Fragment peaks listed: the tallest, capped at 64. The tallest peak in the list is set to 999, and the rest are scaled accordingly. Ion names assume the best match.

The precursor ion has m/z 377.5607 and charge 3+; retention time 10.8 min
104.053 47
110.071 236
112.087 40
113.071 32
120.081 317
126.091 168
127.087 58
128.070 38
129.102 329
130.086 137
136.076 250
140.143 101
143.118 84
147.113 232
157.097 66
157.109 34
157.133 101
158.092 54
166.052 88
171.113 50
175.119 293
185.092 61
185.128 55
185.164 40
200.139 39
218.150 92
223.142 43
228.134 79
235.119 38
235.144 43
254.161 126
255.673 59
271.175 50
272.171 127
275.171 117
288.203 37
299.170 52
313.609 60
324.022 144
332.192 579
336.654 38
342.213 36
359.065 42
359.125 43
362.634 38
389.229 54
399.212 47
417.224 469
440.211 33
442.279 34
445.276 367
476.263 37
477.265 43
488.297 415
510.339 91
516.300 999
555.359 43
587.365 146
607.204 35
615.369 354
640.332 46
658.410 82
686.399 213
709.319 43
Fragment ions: 147.113: y1 +K, 218.150: y2 +A, 275.171: y3 +G, 332.192: y4 +G, 445.276: y5 +L, 223.142: y5++, 254.161: b2 +RP, 417.224: b3 +Y, 686.399: b6 +VVA, 129.102: y1-H2O, 130.086: y1-NH3, 200.139: y2-H2O, 399.212: b3-H2O, 389.229: a3, 143.118: internal VA-CO, 157.133: internal AL-CO, 171.113: internal VA, 185.128: internal AL, 228.134: internal LGG, 299.170: internal ALGG, 112.087: R-NH3 immonium, 136.076: Y immonium
Proposed peptide: RPYVVALGGAK
Est. probability: 0.99
Theoretical neutral mass: 1129.6608 Da
Precursor error: -0.4 ppm
Explained intensity: 43%
Organism: Streptomyces coelicolor

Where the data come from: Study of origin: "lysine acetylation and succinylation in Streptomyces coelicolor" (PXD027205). Sample: Streptomyces coelicolor. The study maps lysine acetylation and succinylation in Streptomyces coelicolor and tests how deleting the sirtuin-type deacylases CobB1 and CobB2 changes them. Wild type was profiled for the acetylome, and wild type, ∆SccobB1 and ∆SccobB2 were quantified in three biological replicates after antibody enrichment of acetylated or succinylated peptides. Digestion enzyme: trypsin. These are HCD spectra acquired on Q Exactive HF-X.